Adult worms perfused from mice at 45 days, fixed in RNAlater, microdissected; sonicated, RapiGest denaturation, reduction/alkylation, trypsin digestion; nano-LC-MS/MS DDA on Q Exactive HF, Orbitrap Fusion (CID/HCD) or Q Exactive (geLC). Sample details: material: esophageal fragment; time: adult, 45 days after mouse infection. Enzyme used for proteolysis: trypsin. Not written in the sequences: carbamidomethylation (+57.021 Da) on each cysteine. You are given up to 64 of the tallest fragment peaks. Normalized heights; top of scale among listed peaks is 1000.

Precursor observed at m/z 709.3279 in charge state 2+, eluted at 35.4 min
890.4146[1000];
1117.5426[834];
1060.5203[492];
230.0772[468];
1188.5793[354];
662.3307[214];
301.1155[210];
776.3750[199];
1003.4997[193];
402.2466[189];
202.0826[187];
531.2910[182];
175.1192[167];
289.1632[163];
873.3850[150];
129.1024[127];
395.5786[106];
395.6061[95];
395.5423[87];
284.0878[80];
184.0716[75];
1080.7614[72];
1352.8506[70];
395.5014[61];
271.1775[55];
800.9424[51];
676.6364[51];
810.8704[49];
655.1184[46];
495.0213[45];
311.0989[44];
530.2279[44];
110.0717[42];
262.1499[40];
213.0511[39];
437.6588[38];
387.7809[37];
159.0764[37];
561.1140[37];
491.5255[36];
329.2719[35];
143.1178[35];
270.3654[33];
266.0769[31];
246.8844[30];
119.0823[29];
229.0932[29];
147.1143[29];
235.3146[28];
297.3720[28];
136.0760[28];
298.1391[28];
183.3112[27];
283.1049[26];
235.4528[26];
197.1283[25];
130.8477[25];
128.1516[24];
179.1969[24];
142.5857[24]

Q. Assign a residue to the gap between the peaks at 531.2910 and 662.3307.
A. gap=131.0397; residue=methionine (M); residue mass=131.0405

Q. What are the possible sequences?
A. NDAGGINNMEINR (secure, 99%)

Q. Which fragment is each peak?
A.
- 175.12: y1
- 289.16: y2
- 402.25: y3
- 531.29: y4
- 662.33: y5
- 776.38: y6
- 890.41: y7
- 1003.50: y8
- 1060.52: y9
- 1117.54: y10
- 1188.58: y11
- 230.08: b2
- 301.12: b3
- 873.39: y7-NH3
- 213.05: b2-NH3
- 283.10: b3-H2O
- 284.09: b3-NH3
- 202.08: a2
- 229.09: internal-NN

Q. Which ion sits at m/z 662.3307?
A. m/z: 662.3307 | Ion: y5 | Description: the last 5 residues (MEINR), charge 1+